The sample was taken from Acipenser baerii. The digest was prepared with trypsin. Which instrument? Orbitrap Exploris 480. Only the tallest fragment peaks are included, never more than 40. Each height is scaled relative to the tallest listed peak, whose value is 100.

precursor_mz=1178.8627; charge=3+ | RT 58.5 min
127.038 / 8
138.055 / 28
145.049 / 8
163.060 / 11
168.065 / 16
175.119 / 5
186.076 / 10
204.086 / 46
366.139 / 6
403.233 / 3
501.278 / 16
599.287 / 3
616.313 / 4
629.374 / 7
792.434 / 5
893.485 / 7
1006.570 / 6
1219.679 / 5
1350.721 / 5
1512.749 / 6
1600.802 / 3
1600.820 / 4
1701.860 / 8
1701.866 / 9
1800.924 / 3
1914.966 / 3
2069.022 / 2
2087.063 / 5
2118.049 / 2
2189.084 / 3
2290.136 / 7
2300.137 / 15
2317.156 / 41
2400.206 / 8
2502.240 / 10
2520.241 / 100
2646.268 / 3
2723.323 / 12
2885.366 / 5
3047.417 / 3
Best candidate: MVTAN(HexNAc2Hex5)VTSYMNVLTYKPTQR isolated at M+1
Match probability: 90%
Alternatives: none close
Modified residues: an N-glycan of composition HexNAc2Hex5 on N5; Chemical formula: C147H241N29O66S2; Theoretical neutral mass: 3532.5835 Da; Backbone bonds with an ion: 13 of 19; Residues the ladder does not order: M1-V2, T3-A4, S8-Y9, N11-V12, P17-Q19
Peak annotations: ox HexNAc fragment (138.055) | ox HexNAc-2H2O (168.065) | y(1) (175.119) | ox HexNAc-H2O (186.076) | ox HexNAc (204.086) | ox HexHexNAc (366.139) | y(4) (501.278) | b(6)-NH3 (599.287) | b(6) (616.313) | y(5) (629.374) | y(6) (792.434) | y(7) (893.485) | y(8) (1006.570) | y(10) (1219.679) | y(11) (1350.721) | y(13) (1600.820) | y(14) (1701.860) | y(15) (1800.924) | y(16) (1914.966) | y(18) (2087.063) | Y0 (2317.156) | Y1 (2520.241) | Y2 (2723.323) | Y3 (2885.366) | Y4 (3047.417)